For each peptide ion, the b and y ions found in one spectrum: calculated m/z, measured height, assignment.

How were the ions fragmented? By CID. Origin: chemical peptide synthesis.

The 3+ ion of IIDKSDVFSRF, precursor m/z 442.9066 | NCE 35
166.0863 4 y(1)
227.1754 16 b(2)
278.6476 21 y(4)++
328.1818 3 y(5)++
336.6818 4 b(6)++
386.2160 10 b(7)++
409.2194 19 y(3)
429.2112 3 y(7)++
459.7502 1 b(8)++
493.2587 4 y(8)++
550.7722 100 y(9)++
556.2878 31 y(4)
557.3293 8 b(5)
581.3168 9 b(10)++
607.3142 35 y(10)++
655.3562 2 y(5)
672.3563 6 b(6)
771.4247 10 b(7)
857.4152 2 y(7)

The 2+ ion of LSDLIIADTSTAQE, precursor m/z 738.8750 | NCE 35
276.1190 10 y(2)
316.1503 3 b(3)
347.1561 5 y(3)
429.2344 11 b(4)
448.2038 6 y(4)
535.2358 13 y(5)
542.3184 48 b(5)
636.2835 28 y(6)
655.4025 83 b(6)
726.4396 38 b(7)
751.3104 31 y(7)
822.3476 100 y(8)
841.4666 34 b(8)
935.4316 68 y(9)
942.5142 19 b(9)
1029.5463 7 b(10)
1048.5157 8 y(10)
1130.5940 6 b(11)
1201.6311 20 b(12)
1329.6897 10 b(13)

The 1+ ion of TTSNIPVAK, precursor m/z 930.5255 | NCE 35
404.1776 3 b(4)
414.2711 100 y(4)
517.2617 12 b(5)
527.3552 5 y(5)
614.3144 2 b(6)
641.3981 3 y(6)
713.3828 8 b(7)
728.4301 10 y(7)
784.4199 14 b(8)
829.4778 1 y(8)

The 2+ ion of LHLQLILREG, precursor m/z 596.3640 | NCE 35
251.1503 46 b(2)
361.1830 24 y(3)
364.2343 34 b(3)
471.2926 1 y(8)++
474.2671 22 y(4)
492.2929 14 b(4)
494.3268 83 b(8)++
539.8220 58 y(9)++
558.8480 71 b(9)++
587.3511 59 y(5)
605.3770 11 b(5)
700.4352 29 y(6)
718.4610 19 b(6)
828.4938 46 y(7)
831.5451 20 b(7)
941.5778 100 y(8)
987.6462 5 b(8)

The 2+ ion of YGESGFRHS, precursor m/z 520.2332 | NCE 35
221.0921 26 b(2)
243.1088 5 y(2)
273.6428 4 y(4)++
302.1535 1 y(5)++
345.6695 10 y(6)++
350.1347 17 b(3)
399.2099 13 y(3)
410.1908 18 y(7)++
437.1667 10 b(4)
438.7016 37 y(8)++
467.7119 100 b(8)++
494.1881 5 b(5)
546.2783 12 y(4)
603.2997 40 y(5)
641.2566 1 b(6)
690.3318 67 y(6)
797.3577 15 b(7)
819.3744 12 y(7)
876.3959 12 y(8)
934.4166 2 b(8)

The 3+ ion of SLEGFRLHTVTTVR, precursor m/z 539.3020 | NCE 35
175.1190 2 y(1)
201.1234 18 b(2)
330.1660 4 b(3)
375.2350 2 y(3)
402.2242 2 b(7)++
407.2325 2 y(7)++
463.7745 1 y(8)++
470.7536 12 b(8)++
476.2827 19 y(4)
521.2775 14 b(9)++
570.8116 6 b(10)++
575.3511 12 y(5)
615.3593 9 y(10)++
621.3355 2 b(11)++
643.8701 39 y(11)++
671.8593 1 b(12)++
676.3988 20 y(6)
690.3569 8 b(6)
708.3913 100 y(12)++
721.3936 1 b(13)++
764.9333 1 y(13)++
803.4410 4 b(7)
940.4999 3 b(8)

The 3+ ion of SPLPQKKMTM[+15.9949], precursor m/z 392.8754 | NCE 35
166.0532 4 y(1)
185.0921 15 b(2)
298.1761 10 b(3)
327.6693 3 y(5)++
440.2250 96 y(7)++
496.7670 100 y(8)++
506.2864 4 b(9)++
523.2875 17 b(5)
526.2364 3 y(4)
545.2934 60 y(9)++

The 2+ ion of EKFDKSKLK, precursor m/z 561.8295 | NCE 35
258.1448 8 b(2)
260.1969 12 y(2)
388.2918 12 y(3)
405.2133 15 b(3)
433.2607 12 y(7)++
475.3239 31 y(4)
488.7767 46 b(8)++
497.3082 100 y(8)++
520.2402 50 b(4)
603.4188 58 y(5)
648.3351 12 b(5)
718.4457 31 y(6)
863.4622 15 b(7)
865.5142 81 y(7)
976.5462 35 b(8)
993.6091 4 y(8)

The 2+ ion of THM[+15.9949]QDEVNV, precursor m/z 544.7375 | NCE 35
232.1292 17 y(2)
331.1976 3 y(3)
379.6423 1 b(6)++
429.1765 4 b(7)++
460.2402 2 y(4)
486.1980 100 b(8)++
494.2137 15 y(8)++
514.2078 10 b(4)
629.2348 4 b(5)
758.2774 13 b(6)
850.3611 1 y(7)
857.3458 39 b(7)
971.3887 3 b(8)